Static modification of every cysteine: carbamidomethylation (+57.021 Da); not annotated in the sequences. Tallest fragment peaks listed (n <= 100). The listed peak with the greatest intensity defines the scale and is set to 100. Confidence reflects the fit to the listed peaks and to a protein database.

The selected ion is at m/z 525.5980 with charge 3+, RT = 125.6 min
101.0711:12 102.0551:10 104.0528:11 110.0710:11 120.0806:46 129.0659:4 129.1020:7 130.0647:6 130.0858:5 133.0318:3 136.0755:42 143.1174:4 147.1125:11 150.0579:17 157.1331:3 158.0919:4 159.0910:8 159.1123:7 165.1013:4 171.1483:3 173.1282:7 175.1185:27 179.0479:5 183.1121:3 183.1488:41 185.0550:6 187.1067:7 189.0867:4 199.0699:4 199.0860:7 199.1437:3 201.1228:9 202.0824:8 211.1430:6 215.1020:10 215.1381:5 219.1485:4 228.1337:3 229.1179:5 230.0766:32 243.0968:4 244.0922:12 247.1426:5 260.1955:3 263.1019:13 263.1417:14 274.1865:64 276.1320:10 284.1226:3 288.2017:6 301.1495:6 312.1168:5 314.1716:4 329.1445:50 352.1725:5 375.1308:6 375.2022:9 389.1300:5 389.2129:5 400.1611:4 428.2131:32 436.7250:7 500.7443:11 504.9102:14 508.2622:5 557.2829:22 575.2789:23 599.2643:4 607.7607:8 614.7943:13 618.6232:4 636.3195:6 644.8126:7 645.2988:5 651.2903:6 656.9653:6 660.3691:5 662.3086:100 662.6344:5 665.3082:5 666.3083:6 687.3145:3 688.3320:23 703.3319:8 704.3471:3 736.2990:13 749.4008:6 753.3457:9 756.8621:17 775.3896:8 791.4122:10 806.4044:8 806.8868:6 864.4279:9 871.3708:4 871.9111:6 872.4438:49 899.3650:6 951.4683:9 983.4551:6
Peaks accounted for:
y1 +R 175.1185
y2 +V 274.1865
y3 +D 389.2129
y6 +SGE 662.3086
y7 +I 775.3896
y8 +P 872.4438
y8++ 436.7250
b2 +ND 230.0766
b3 +V 329.1445
b4 +V 428.2131
b5 +F 575.2789
b6 +Q 703.3319
y1-NH3 158.0919
b3-NH3 312.1168
a2 202.0824
a3 301.1495
VV-CO internal 171.1483
IS-CO internal 173.1282
IS-H2O internal 183.1121
PI-CO internal 183.1488
DV-CO internal 187.1067
VV internal 199.1437
IS internal 201.1228
PI internal 211.1430
DV internal 215.1020
VF-CO internal 219.1485
VF internal 247.1426
FQ internal 276.1320
DVV internal 314.1716
VFQ internal 375.2022
SGED internal 389.1300
PISGED internal 599.2643
immonium Q 101.0711
immonium E 102.0551
immonium F 120.0806
ID: NDVVFQPISGEDVR 0.99
Monoisotopic mass: 1573.7736 Da
Share of listed intensity explained: 55%
Cleavages seen: 10 of 13
Protein: Mucin-4 (MUC4, Q99102)
Organism: Homo sapiens
Observed mass: 1573.772 Da
Order not shown by the fragments: N1-D2, S9-E11

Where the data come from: organism=Homo sapiens. The sample: material: colorectal tissue, microdissected cells (FFPE); clinical group: normal mucosa. Enzyme used for proteolysis: trypsin. Fragmented by HCD.